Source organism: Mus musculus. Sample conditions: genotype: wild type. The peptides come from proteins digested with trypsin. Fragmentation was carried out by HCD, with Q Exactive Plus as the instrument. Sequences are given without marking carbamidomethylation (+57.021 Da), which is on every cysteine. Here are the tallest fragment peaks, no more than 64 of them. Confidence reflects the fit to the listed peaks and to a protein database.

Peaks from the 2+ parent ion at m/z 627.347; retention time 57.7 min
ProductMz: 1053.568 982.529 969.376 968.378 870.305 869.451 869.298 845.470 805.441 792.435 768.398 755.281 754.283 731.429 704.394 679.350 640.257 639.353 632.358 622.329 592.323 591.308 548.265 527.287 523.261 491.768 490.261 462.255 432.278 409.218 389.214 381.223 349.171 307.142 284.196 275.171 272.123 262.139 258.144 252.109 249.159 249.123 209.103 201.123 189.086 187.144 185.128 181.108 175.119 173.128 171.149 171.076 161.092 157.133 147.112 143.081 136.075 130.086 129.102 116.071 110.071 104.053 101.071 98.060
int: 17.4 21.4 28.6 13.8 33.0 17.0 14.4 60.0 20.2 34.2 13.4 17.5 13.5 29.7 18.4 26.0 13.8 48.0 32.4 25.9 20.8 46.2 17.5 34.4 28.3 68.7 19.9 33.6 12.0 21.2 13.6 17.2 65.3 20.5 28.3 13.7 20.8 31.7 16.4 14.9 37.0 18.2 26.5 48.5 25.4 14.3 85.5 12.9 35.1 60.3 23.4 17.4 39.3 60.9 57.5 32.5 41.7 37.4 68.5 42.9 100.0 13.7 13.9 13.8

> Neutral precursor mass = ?
Taking the proton mass 1.00728 off the m/z and then multiplying by 2 gives 1252.679 Da.

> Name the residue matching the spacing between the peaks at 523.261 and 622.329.
The peaks are 99.068 apart, matching valine (V) with residue mass 99.068.

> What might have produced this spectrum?
SLAHNVGIISDK - 0.99

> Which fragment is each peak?
110.071 = imm(H), 129.102 = y1-H2O, 130.086 = y1-NH3, 147.112 = y1, 157.133 = LA-CO internal, 173.128 = a2, 181.108 = AH-CO internal, 185.128 = LA internal, 201.123 = b2, 209.103 = AH internal, 252.109 = HN internal, 262.139 = y2, 284.196 = GII internal, 349.171 = y3, 381.223 = a4, 409.218 = b4, 462.255 = y4, 491.768 = y9^2, 523.261 = b5, 527.287 = y10^2, 622.329 = b6, 632.358 = y6, 679.350 = b7, 731.429 = y7, 792.435 = b8, 845.470 = y8, 982.529 = y9, 1053.568 = y10